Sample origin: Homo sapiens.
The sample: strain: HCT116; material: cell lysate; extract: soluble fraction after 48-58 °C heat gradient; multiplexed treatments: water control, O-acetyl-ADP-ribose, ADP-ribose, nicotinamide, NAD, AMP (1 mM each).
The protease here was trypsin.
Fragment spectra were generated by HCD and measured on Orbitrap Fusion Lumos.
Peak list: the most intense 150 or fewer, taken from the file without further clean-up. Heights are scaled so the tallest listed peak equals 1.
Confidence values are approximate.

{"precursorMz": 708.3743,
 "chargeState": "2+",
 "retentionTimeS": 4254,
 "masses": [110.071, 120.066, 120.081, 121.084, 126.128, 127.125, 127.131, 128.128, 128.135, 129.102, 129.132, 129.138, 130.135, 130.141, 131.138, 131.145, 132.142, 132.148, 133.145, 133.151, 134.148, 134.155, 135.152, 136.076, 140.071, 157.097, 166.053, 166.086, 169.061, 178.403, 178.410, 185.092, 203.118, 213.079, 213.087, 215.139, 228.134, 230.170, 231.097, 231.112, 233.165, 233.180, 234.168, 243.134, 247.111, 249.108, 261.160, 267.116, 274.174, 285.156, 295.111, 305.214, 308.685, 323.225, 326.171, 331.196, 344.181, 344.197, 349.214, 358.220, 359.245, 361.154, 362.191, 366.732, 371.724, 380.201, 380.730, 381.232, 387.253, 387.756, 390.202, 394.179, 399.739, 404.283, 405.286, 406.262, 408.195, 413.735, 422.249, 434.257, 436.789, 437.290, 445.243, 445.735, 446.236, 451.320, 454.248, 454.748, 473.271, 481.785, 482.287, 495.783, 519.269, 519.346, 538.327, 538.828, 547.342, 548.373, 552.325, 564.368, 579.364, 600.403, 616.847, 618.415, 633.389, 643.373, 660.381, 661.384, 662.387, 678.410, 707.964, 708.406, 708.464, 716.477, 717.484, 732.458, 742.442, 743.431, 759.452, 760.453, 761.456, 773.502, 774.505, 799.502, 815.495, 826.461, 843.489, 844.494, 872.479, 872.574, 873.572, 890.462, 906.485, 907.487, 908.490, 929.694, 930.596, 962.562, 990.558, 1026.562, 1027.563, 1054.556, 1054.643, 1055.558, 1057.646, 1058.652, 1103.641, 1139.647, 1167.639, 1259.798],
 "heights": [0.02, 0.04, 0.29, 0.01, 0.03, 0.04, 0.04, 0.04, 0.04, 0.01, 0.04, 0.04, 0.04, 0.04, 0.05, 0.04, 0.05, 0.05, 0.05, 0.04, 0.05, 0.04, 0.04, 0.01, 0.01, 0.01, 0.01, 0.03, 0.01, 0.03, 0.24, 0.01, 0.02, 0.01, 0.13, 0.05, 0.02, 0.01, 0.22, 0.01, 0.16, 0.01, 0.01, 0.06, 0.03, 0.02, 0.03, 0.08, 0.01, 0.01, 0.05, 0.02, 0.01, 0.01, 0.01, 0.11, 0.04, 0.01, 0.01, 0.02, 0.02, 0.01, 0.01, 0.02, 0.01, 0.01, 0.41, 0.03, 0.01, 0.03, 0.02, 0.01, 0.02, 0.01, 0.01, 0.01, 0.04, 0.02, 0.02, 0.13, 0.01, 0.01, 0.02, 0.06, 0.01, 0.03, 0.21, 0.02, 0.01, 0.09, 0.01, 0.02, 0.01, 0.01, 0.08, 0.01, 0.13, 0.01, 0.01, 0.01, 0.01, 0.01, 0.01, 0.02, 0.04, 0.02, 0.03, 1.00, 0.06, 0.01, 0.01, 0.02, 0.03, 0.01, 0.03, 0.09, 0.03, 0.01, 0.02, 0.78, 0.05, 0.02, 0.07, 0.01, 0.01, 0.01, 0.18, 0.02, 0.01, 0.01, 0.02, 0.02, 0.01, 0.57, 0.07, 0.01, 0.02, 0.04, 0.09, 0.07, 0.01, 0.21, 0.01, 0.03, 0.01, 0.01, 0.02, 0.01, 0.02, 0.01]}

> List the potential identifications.
[TMTpro]-ELNVM[Oxidation]FIET
Confidence in the match: 99%

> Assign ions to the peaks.
120.07 is y1, 249.11 is y2, 362.19 is y3, 434.26 is b1, 547.34 is b2, 661.38 is b3, 760.45 is b4, 907.49 is b5, 1054.56 is b6, 1167.64 is b7, 231.10 is y2-H2O, 344.18 is y3-H2O, 643.37 is b3-H2O, 742.44 is b4-H2O, 743.43 is b4-NH3, 843.49 is b5-CH4SO, 890.46 is b5-NH3, 990.56 is b6-CH4SO, 1103.64 is b7-CH4SO, 406.26 is a1, 519.35 is a2, 633.39 is a3, 732.46 is a4, 1026.56 is a6, 1139.65 is a7, 215.14 is IE-CO internal, 228.13 is LN internal, 233.17 is FI-CO internal, 243.13 is IE internal, 247.11 is VM[Oxidation] internal, 261.16 is FI internal, 267.12 is M[Oxidation]F-CO internal, 295.11 is M[Oxidation]F internal, 361.15 is NVM[Oxidation] internal, 390.20 is FIE internal, 394.18 is VM[Oxidation]F internal, 408.20 is M[Oxidation]FI internal, 120.08 is imm F, 305.21 is intact tag, 126.13 is reporter ion, 127.13 is reporter ion, 127.13 is reporter ion, 128.13 is reporter ion, 128.14 is reporter ion, 129.13 is reporter ion, 129.14 is reporter ion, 130.14 is reporter ion, 130.14 is reporter ion, 131.14 is reporter ion, 131.15 is reporter ion, 132.14 is reporter ion, 132.15 is reporter ion, 133.15 is reporter ion, 133.15 is reporter ion, 134.15 is reporter ion, 134.16 is reporter ion, 135.15 is reporter ion, 121.08 is imm F isotope, 234.17 is FI-CO internal isotope, 662.39 is b3 isotope, 761.46 is b4 isotope, 844.49 is b5-CH4SO isotope, 908.49 is b5 isotope, 1027.56 is a6 isotope, 1055.56 is b6 isotope

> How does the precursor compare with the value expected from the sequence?
Against the calculated m/z of 708.3742, the error is +0.1 ppm.

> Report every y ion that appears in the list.
y1, y2 and y3.